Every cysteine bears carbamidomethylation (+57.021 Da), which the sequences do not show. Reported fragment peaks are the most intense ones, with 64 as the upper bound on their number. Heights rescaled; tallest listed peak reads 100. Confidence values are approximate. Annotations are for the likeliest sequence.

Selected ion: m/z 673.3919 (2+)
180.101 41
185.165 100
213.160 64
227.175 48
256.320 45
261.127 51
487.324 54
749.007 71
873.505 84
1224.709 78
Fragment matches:
185.165 → a2
873.505 → y8
213.160 → b2
487.324 → y4
261.127 → int(IM[+15.9949])
227.175 → int(II)
Candidate: VIIM[+15.9949]SAIDNLIK
Assignment confidence: 0.90
Modifications: oxidation on M4
Theoretical neutral mass: 1344.7687 Da
Error: +0.4 ppm
Explained intensity: 63%
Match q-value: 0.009
Observed mass: 1344.769 Da

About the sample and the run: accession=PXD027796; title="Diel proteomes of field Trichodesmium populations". Experimental condition: organism: Trichodesmium; material: colonies of mixed morphology; setting: open ocean surface, subtropical Atlantic; extract: SDS protein extract, tryptic digest. Proteins were proteolysed with trypsin. MS instrument: Q Exactive HF.